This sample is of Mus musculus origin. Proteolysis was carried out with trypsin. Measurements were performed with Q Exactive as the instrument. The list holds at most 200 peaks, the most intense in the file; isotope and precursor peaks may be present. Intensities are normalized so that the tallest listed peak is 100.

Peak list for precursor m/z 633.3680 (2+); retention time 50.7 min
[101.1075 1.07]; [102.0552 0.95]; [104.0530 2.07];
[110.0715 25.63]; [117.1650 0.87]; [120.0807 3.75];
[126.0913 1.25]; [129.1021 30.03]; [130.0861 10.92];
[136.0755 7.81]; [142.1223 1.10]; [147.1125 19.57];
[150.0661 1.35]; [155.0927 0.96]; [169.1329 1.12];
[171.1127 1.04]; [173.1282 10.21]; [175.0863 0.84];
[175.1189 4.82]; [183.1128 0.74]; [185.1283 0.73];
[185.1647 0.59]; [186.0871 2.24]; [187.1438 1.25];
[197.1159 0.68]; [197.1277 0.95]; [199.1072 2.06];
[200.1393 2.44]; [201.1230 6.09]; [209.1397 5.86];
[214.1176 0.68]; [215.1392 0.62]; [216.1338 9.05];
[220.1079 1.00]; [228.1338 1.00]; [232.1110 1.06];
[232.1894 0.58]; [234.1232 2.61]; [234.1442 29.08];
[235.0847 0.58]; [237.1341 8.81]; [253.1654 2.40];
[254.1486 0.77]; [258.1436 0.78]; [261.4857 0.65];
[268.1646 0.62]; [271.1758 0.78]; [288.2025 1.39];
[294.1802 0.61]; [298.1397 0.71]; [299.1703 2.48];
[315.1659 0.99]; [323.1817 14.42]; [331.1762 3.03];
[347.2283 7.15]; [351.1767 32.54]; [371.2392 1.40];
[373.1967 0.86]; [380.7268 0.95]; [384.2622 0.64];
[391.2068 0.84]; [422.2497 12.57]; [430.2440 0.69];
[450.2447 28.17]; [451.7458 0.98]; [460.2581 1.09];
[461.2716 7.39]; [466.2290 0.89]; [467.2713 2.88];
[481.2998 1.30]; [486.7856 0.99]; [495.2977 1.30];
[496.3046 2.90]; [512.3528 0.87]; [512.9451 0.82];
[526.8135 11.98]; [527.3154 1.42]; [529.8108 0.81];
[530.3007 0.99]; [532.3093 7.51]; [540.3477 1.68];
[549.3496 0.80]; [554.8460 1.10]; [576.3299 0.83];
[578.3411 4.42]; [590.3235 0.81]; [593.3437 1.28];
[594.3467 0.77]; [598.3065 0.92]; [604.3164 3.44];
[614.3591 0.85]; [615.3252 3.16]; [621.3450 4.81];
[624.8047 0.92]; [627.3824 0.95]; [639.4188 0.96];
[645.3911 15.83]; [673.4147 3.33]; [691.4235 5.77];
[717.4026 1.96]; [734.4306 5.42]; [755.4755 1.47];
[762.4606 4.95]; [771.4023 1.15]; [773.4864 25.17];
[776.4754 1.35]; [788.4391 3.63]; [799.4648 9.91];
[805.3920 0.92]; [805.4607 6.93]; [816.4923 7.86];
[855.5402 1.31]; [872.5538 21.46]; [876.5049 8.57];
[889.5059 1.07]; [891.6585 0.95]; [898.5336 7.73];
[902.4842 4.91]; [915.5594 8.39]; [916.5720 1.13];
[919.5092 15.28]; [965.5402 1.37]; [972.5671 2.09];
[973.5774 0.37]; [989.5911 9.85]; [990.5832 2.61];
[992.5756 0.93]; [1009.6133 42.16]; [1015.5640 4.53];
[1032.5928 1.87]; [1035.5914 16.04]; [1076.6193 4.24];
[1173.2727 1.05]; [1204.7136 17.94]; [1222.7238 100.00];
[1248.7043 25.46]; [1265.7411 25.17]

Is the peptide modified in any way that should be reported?
Yes: carbamylation on K6.

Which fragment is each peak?
101.11  K immonium
110.07  H immonium
129.10  y1-H2O
130.09  y1-NH3
147.11  y1
173.13  internal LS-CO
183.11  internal LS-H2O
185.13  internal LA
186.09  internal AN
200.14  internal NL-CO
201.12  internal LS
209.14  internal VH-CO
214.12  b3
216.13  y2-H2O
228.13  internal NL
234.14  y2
237.13  internal VH
271.18  internal VK(carb)
299.17  internal LAN
315.17  internal NLS
323.18  a4
347.23  y3
351.18  b4
384.26  internal VK(carb)L
422.25  a5
450.24  b5
451.75  b9-NH3++
460.26  b9++
461.27  y4
526.81  y9++
527.32  y9++ iso1
532.31  y5
604.32  b6-NH3
621.35  b6
627.38  y6-H2O
645.39  y6
717.40  b7-NH3
734.43  b7
788.44  b8-NH3
799.46  y7-NH3
805.46  b8
816.49  y7
898.53  y8-NH3
902.48  b9-NH3
915.56  y8
919.51  b9
1015.56  b10-NH3
1032.59  b10
1035.59  y9-NH3

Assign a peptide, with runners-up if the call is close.
GGVHVK(carb)LANLSK (90%)